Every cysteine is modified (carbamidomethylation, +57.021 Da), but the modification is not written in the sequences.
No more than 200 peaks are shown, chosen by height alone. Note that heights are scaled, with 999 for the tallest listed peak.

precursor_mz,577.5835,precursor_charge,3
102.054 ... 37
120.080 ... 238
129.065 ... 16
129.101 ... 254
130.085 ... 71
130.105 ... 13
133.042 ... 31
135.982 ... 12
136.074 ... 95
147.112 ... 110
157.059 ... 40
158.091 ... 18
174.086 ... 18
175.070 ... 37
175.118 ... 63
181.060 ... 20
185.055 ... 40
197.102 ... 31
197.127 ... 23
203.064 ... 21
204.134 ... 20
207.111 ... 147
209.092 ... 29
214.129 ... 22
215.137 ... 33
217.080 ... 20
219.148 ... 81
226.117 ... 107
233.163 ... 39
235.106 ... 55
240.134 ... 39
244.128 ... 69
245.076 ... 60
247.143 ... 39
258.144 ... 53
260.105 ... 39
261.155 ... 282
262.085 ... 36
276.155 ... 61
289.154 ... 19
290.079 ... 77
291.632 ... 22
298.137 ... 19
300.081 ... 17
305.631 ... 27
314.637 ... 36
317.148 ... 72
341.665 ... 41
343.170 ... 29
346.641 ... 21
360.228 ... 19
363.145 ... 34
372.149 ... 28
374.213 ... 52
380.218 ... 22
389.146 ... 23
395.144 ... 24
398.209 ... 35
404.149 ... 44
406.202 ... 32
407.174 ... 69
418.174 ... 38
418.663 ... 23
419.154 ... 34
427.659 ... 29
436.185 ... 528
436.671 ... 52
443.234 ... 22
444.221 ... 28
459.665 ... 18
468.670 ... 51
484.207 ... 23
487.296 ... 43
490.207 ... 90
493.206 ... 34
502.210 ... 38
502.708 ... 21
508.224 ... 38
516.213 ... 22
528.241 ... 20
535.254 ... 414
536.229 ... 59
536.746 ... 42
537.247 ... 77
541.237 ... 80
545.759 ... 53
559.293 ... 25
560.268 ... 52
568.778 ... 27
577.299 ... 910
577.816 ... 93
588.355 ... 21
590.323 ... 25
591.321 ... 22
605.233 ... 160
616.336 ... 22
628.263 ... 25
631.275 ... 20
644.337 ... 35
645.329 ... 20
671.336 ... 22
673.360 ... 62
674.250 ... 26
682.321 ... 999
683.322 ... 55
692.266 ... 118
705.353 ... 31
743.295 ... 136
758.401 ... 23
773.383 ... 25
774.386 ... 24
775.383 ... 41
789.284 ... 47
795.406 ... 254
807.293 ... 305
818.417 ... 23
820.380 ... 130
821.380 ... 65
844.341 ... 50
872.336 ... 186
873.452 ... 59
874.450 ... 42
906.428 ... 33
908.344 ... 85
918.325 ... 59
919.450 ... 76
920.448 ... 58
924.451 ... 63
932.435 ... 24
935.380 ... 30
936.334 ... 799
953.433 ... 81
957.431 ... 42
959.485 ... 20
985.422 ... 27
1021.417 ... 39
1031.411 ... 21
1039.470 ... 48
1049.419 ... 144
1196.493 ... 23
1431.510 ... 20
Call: GREM[Oxidation]N[Deamidated]SDEIFVCEK
Confidence in the match: very high, 99%
Lower-ranked matches: none
Mods: oxidation on M4 and deamidation on N5; Chemical formula: C70H111N19O28S2; Matched intensity: 60%; Bonds covered: 12 of 13; Protein: Uncharacterized protein (KIW84_063753, A0A9D4WAC1); Position in protein: 39-52; Species: Pisum sativum; Precursor neutral mass: 1729.729 Da; Order not fixed by the main ion series: G1-R2
Annotated peaks: 682.321 [y5+], 936.334 [b8+], 436.185 [y3+], 535.254 [y4+], 807.293 [b7+], 795.406 [y6+], 129.101 [y1-H2O+], 120.080 [imm. F], 872.336 [b8-CH4SO+], 605.233 [b5+], 1049.419 [b9+], 743.295 [b7-CH4SO+], 692.266 [b6+], 147.112 [y1+], 490.207 [b4+], 908.344 [a8+], 219.148 [internal FV-CO], 541.237 [b5-CH4SO+], 290.079 [internal CE], 130.085 [y1-NH3+], 407.174 [internal FVC], 924.451 [y7+], 276.155 [y2+], 245.076 [internal DE], 918.325 [b8-H2O+], 683.322 [y5+ 13C], 258.144 [y2-H2O+], 468.670 [b8++], 1039.470 [y8+], 789.284 [b7-H2O+], 404.149 [b7++], 341.665 [y5++], 185.055 [internal N[Deamidated]S-H2O], 1021.417 [a9+], 260.105 [internal VC], 247.143 [internal FV], 418.174 [y3-H2O+], 102.054 [imm. E], 175.070 [internal N[Deamidated]S-CO], 262.085 [internal CE-CO], 398.209 [y6++], 419.154 [y3-NH3+], 906.428 [y7-H2O+], 197.102 [b2-NH3+], 133.042 [imm. C(cam)], 343.170 [b3+], 985.422 [b9-CH4SO+], 674.250 [b6-H2O+], 628.263 [b6-CH4SO+], 395.144 [b7-H2O++], 389.146 [internal VCE], 1196.493 [b10+], 214.129 [b2+], 203.064 [internal N[Deamidated]S], 1031.411 [b9-H2O+], 217.080 [internal DE-CO], 360.228 [internal IFV], 459.665 [b8-H2O++], 130.105 [y1-H2O+ 13C]

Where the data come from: This sample is of Lathyrus oleraceus origin. Sample conditions: material: chloroplast membrane fraction; extract: sucrose gradient membrane fraction, in-gel tryptic digest. Digest: trypsin. Data acquired on Orbitrap Eclipse.